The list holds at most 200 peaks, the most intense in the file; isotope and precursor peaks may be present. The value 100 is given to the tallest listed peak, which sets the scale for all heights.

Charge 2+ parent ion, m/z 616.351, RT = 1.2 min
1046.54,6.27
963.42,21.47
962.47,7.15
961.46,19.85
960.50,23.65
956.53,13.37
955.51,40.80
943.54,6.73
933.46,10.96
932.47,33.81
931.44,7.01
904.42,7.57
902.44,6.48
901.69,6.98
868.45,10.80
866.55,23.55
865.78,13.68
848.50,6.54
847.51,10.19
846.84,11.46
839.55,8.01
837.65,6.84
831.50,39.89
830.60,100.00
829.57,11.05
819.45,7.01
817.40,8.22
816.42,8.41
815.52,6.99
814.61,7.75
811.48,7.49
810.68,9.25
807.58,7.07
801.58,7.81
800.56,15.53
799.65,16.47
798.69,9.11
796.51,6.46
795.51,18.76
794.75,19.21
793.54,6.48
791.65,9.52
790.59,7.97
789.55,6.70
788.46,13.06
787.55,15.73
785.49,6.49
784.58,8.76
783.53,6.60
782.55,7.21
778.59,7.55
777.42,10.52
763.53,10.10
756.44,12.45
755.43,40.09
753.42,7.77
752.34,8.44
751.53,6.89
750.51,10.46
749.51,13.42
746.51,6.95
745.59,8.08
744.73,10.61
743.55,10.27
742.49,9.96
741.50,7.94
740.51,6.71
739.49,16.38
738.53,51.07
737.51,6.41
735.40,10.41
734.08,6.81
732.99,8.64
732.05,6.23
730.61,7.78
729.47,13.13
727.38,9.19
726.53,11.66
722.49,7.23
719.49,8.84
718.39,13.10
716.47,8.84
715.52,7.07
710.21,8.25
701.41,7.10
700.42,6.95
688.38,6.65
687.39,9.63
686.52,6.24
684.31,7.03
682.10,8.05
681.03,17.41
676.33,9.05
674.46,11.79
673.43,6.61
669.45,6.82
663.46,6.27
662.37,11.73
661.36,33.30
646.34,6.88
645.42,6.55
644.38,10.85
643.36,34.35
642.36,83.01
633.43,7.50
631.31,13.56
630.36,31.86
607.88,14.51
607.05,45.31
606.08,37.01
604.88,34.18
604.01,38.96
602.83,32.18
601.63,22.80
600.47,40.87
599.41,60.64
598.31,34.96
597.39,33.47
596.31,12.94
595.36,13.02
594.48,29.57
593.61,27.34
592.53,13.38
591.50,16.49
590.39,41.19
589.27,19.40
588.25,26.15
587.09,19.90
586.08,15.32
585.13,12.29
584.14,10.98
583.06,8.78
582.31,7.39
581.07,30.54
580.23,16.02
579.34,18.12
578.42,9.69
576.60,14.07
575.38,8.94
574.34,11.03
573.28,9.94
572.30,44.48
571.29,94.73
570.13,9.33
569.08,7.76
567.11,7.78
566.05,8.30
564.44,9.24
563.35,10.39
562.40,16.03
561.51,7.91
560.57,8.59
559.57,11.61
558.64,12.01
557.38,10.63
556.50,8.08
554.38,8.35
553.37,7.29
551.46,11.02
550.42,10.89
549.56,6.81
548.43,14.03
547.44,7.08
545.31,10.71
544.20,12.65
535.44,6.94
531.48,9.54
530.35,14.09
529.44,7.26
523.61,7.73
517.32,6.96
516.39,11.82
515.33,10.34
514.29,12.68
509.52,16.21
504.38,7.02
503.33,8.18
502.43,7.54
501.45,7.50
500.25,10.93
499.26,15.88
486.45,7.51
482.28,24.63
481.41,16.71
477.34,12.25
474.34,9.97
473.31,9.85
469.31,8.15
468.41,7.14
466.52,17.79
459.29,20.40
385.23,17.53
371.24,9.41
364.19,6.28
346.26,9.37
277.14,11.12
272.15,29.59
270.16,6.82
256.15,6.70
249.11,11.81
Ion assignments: 272.15 y2+ +PR, 385.23 y3+ +L, 514.29 y4+ +E, 571.29 y5+ +G, 642.36 y6+ +A, 755.43 y7+ +I, 868.45 y8+ +L, 955.51 y9+ +S, 277.14 b2+ +YL, 364.19 b3+ +S, 477.34 b4+ +L, 590.39 b5+ +I, 661.36 b6+ +A, 718.39 b7+ +G, 847.51 b8+ +E, 960.50 b9+ +L, 553.37 y5-H2O+, 700.42 b7-H2O+, 249.11 a2+, 819.45 a8+, 607.05 p-H2O++, 572.30 y5+ isotope, 591.50 b5+ isotope, 643.36 y6+ isotope, 662.37 b6+ isotope, 756.44 y7+ isotope, 848.50 b8+ isotope, 956.53 y9+ isotope
Assignment: YLSLIAGELPR
How sure: high
Mods: none
Monoisotopic mass: 1230.6972 Da
Explained intensity: 23%
Backbone bonds with an ion: 8 of 10
Order not fixed by the main ion series: Y1-L2, P10-R11

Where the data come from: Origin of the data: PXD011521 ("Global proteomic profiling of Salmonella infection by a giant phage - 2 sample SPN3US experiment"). Protease: trypsin. Run on LTQ Orbitrap Velos. Expect fragment mass errors of up to 0.5 m/z.